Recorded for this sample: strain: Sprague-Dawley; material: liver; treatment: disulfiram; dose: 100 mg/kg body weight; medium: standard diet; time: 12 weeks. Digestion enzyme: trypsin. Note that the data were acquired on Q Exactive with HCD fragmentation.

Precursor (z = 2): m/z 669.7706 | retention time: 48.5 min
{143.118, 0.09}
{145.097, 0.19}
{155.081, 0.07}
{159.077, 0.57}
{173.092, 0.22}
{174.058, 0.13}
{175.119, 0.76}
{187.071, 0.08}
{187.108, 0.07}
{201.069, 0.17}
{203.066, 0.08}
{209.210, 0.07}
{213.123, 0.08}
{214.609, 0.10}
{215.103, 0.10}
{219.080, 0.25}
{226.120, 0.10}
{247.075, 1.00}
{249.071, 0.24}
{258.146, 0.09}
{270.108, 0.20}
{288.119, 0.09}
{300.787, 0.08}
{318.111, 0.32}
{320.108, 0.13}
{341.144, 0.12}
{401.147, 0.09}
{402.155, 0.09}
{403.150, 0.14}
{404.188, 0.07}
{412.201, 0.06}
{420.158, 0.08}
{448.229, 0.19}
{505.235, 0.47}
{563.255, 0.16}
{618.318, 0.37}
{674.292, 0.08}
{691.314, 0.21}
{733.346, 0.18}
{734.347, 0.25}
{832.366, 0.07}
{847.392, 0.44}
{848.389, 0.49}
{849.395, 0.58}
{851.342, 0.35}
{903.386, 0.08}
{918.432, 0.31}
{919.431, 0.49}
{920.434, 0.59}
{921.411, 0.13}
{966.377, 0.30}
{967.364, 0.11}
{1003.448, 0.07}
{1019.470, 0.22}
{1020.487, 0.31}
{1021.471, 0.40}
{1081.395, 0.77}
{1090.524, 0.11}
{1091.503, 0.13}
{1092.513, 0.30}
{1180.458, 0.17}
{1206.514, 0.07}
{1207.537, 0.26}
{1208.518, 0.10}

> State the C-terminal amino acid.
It is arginine (R).

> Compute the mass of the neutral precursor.
Applying (m/z − 1.00728) × 2 yields 1337.527 Da.

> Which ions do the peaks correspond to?
m/z 159.077: b2
m/z 175.119: y1
m/z 258.146: b3
m/z 448.229: y3
m/z 563.255: y4
m/z 674.292: y5-NH3
m/z 691.314: y5
m/z 851.342: y6
m/z 966.377: y7
m/z 1081.395: y8
m/z 1180.458: y9

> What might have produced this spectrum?
SAVDDC(+57.02)QDSWR
Est. probability: 0.99
Other possibilities: none
Another precursor seems to contribute: MDATANDITNDR, charge 2, m/z 668.79; its peaks: b2 247.075, b3 318.111, y3 404.188, y4 505.235, y5 618.318, y6 733.346, y7 847.392, y9 1019.470